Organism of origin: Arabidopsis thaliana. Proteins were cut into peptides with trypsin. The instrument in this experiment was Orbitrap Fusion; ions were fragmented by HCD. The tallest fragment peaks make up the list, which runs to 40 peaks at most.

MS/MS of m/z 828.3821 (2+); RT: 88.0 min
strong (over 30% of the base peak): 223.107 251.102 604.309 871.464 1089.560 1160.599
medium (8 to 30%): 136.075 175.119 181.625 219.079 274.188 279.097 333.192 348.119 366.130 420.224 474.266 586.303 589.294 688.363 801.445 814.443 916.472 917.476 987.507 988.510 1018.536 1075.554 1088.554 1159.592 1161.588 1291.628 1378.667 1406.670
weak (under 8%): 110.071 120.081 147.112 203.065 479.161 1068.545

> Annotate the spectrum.
imm(Y) (136.075) | y1 (175.119) | a2 (251.102) | y2 (274.188) | b2 (279.097) | b3-18 (348.119) | b3 (366.130) | y4 (474.266) | b4-18 (479.161) | y5 (589.294) | y6 (688.363) | y7 (801.445) | y8 (916.472) | y8 isotope (917.476) | y9 (987.507) | y10 (1088.554) | y11 (1159.592)

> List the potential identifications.
DYSMATADIVDAEVR
Estimated probability: 99%